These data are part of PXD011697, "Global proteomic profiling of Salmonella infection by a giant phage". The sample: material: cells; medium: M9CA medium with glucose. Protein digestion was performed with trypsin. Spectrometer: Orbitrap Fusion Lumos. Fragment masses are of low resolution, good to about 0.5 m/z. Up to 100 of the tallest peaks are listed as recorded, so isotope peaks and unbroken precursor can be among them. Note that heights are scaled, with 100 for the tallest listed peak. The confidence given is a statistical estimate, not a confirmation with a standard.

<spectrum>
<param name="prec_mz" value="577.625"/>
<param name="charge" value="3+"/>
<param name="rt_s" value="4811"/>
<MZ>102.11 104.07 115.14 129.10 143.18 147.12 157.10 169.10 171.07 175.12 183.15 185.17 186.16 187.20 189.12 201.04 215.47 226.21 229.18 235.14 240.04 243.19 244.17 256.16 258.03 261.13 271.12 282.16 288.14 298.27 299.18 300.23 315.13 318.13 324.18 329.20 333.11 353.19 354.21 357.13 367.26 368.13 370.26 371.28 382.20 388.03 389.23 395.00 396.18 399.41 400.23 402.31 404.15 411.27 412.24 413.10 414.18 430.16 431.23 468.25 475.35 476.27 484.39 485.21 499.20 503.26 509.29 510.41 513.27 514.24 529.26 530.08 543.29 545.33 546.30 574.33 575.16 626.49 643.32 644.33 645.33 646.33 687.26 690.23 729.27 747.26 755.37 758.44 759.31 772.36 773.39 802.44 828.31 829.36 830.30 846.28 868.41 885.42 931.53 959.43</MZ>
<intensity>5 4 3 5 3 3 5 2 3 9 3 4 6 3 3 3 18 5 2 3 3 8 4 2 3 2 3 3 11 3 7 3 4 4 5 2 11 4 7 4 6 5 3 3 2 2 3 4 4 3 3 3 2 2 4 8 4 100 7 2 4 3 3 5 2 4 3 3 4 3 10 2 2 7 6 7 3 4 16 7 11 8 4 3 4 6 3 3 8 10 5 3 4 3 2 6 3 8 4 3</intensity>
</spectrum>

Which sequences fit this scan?
AGLGMMEGVLENVPSAR (confident, 98%)

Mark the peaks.
- y4 or b5, 430.16
- y4^2+ or b5^2+, 215.47
- y6, 643.32
- y3, 333.11
- y7, 772.36
- y5, 529.26
- y1, 175.12
- y4-17 or b5-17, 413.10
- y8, 885.42
- b4, 299.18
- y6 isotope, 644.33
- b8, 747.26
- b9, 846.28
- y7 isotope, 773.39
- b2, 129.10
- Imm-M, 104.07
- y3-18, 315.13
- b7, 690.23
- b10, 959.43
- y5 isotope, 530.08